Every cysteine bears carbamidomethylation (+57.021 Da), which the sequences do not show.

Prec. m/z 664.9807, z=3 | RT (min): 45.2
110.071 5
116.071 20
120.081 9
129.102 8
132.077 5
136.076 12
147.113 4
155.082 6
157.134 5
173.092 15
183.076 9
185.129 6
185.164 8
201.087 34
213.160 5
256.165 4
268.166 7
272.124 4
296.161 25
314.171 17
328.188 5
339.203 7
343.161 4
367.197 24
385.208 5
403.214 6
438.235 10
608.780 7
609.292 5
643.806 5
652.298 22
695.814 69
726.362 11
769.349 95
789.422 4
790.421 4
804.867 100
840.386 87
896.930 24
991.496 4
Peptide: EALAAFSSSSCRPPEMPR
How sure: 99%
Formula: C83H133N25O28S2; Monoisotopic mass: 1991.9193 Da; Species: Mus musculus; Residues whose order the peaks leave open: E1-A2, S9-R12, P13-E15, M16-R18
What each peak is:
- imm(F), 120.081
- int(AL-CO), 157.134
- a(2), 173.092
- b(2)-H2O, 183.076
- int(AL), 185.129
- b(2), 201.087
- int(ALA), 256.165
- b(3)-H2O, 296.161
- b(3), 314.171
- b(4)-H2O, 367.197
- b(4), 385.208
- y(3), 403.214
- b(5)-H2O, 438.235
- y(10)++, 608.780
- y(11)++, 652.298
- y(12)++, 695.814
- y(6), 726.362
- y(13)++, 769.349
- y(14)++, 804.867
- y(15)++, 840.386
- y(16)++, 896.930

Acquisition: Species of origin: Mus musculus. Recorded for this sample: material: primary myoblasts; genotype: floxed control (Tnf flox); time: 2 days differentiation; extract: cytoplasmic protein fraction. The protease used was trypsin. Data were collected with HCD fragmentation on Orbitrap Exploris 480.